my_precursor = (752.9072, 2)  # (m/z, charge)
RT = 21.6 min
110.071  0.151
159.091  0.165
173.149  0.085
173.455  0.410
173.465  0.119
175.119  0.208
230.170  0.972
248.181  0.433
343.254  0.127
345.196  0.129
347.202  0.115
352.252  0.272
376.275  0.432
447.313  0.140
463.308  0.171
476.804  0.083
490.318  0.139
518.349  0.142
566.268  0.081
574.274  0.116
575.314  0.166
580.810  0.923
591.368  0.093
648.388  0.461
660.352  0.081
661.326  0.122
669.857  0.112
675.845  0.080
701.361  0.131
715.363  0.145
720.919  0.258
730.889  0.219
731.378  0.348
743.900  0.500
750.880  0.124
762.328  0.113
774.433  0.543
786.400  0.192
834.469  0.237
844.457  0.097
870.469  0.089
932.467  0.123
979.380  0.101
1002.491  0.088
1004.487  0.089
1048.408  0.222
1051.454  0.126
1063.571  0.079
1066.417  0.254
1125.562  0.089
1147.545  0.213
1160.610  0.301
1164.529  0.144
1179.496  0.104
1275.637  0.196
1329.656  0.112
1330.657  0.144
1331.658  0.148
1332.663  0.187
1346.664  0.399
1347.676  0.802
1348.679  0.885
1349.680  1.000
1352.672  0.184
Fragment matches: none
Proposed peptide: no confident match

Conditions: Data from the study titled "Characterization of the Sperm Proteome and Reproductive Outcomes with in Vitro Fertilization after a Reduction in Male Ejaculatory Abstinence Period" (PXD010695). This sample is of Homo sapiens origin. Sample conditions: material: sperm from semen; clinical group: normal. Enzyme used for proteolysis: trypsin. Mass spectrometer Orbitrap Fusion, fragmentation HCD.